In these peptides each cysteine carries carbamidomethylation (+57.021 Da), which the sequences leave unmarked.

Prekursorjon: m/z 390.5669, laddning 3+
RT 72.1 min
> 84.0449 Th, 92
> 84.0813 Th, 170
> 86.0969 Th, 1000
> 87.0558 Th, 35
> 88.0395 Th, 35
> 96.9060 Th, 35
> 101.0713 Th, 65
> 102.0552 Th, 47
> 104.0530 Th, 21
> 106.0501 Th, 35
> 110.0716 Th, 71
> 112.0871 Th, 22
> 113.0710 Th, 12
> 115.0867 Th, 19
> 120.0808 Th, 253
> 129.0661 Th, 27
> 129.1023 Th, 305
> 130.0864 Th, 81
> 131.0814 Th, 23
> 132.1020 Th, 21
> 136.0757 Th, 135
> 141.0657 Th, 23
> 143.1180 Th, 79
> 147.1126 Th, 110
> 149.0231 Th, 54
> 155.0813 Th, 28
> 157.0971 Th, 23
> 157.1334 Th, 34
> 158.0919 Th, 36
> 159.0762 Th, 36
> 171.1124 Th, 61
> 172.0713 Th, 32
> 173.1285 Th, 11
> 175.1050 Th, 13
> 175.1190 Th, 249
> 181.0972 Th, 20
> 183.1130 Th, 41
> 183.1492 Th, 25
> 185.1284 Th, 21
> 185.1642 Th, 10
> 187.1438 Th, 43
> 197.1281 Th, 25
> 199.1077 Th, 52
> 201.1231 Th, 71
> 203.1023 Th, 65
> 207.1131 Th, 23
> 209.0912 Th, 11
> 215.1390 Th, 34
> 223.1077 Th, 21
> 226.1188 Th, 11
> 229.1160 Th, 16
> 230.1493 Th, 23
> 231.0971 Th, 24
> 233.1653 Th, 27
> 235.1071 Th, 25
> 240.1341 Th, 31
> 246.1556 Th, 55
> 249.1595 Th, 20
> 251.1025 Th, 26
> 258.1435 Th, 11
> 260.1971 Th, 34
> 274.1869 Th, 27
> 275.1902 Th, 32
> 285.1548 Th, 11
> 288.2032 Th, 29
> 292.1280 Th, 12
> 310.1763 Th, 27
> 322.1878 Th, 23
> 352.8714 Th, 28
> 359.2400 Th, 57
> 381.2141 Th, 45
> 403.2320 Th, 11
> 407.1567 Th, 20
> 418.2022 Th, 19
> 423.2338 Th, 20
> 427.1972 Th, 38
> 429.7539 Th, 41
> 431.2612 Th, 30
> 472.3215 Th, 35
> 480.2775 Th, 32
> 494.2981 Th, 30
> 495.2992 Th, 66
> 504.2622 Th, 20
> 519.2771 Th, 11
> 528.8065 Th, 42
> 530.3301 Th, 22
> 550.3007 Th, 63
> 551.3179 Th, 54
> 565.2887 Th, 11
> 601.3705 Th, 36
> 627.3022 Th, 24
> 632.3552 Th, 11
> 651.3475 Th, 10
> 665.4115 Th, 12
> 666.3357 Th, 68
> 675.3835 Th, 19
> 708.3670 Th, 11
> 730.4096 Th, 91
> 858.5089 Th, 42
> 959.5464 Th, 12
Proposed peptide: LPTKEELIAR
Probability correct: 99%
Mass error: -2.3 ppm; Explained intensity: 41%; Backbone bonds with an ion: 9 of 9; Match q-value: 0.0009; Termini: one end was not made by the enzyme; Residues whose order the peaks leave open: none
Interpreted peaks: y1+ = 175.1190; y2+ = 246.1556; y3+ = 359.2400; y4+ = 472.3215; y5+ = 601.3705; y6+ = 730.4096; y7+ = 858.5089; y7++ = 429.7539; y8+ = 959.5464; y8++ = 480.2775; y9++ = 528.8065; y9+++ = 352.8714; y1-NH3+ = 158.0919; b5-H2O+ = 551.3179; a2+ = 183.1492; immonium E-H2O = 84.0449; immonium K-NH3 = 84.0813; immonium L/I = 86.0969; immonium E = 102.0552; immonium R-NH3 = 112.0871

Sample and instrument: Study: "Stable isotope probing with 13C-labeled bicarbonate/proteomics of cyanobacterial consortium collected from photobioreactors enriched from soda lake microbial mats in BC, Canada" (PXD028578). Stable isotope probing with 13C-bicarbonate combined with metaproteomics was used to follow carbon transfer from the cyanobacterium Candidatus Phormidium alkaliphilum to heterotrophic members of an alkaliphilic soda-lake consortium. Cultures from a stirred photobioreactor received 2% 13C bicarbonate under a 16:8 h light:dark cycle. Samples were taken initially and at the end of each day and night over two days. The sample: organism: cyanobacterial consortium (Candidatus Phormidium alkaliphilum with heterotrophic bacteria); material: cell pellet; treatment: 13C-bicarbonate (2% 13C); setting: stirred photobioreactor, 16:8 h light:dark. The enzyme used for digestion was trypsin. The spectra come from Q Exactive, and fragmentation was by HCD.